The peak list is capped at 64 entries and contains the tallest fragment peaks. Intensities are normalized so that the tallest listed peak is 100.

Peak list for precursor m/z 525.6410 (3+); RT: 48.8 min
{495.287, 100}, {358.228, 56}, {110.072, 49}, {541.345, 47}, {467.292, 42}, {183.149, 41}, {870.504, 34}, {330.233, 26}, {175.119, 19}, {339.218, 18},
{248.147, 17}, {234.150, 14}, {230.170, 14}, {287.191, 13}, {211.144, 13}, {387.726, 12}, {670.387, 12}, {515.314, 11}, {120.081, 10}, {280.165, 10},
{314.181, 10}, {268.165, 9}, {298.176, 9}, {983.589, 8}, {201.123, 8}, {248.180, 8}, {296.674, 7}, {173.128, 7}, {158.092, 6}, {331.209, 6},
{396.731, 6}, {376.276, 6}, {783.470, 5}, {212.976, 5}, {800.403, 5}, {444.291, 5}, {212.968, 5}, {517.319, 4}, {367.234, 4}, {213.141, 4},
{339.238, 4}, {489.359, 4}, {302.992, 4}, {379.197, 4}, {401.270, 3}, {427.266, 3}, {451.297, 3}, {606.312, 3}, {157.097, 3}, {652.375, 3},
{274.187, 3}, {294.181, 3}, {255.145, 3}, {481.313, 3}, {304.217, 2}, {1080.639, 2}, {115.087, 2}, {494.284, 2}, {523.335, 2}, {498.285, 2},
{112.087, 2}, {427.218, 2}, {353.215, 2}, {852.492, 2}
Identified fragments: {"175.12": "y1 +R", "274.19": "y2 +V", "331.21": "y3 +G", "444.29": "y4 +I", "541.35": "y5 +P", "670.39": "y6 +E", "783.47": "y7 +I", "870.50": "y8 +S", "983.59": "y9 +L", "1080.64": "y10 +P", "287.19": "b1 +[TMT6plex]-G", "358.23": "b2 +A", "495.29": "b3 +H", "248.15": "b3^2", "296.67": "b4^2 +P", "353.22": "b5^2 +L", "396.73": "b6^2 +S", "158.09": "y1-NH3", "314.18": "y3-NH3", "427.27": "y4-NH3", "652.38": "y6-H2O", "852.49": "y8-H2O", "387.73": "b6-H2O^2", "330.23": "a2", "467.29": "a3", "157.10": "internal GV", "173.13": "internal LS-CO", "183.15": "internal PL-CO", "201.12": "internal LS", "211.14": "internal PL", "268.17": "internal PIG", "280.17": "internal PLS-H2O", "298.18": "internal PLS", "367.23": "internal PIGV", "427.22": "internal SIEP", "110.07": "imm(H)", "112.09": "imm(R-NH3)", "230.17": "tag ion"}
First choice: [TMT6plex]-GAHPLSIEPIGVR
Assignment confidence: 0.99
Modified residues: a TMT 6/10/11-plex tag on the N-terminus; Molecular formula: C68[13C]4H120N19[15N]O19; Theoretical neutral mass: 1573.9143 Da; Error: -8.3 ppm; Organism: Equus caballus; Order taken from the database: none

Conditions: The analysed material came from Equus caballus. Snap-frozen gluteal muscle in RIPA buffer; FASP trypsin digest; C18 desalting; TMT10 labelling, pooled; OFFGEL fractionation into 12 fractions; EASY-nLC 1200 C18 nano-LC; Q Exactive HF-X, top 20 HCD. Sample details: strain: Warmblood; material: gluteus medius muscle; mixed groups: myofibrillar myopathy and control horses in one TMT10 set; extract: RIPA buffer protein extract, tryptic peptides. enzyme=trypsin.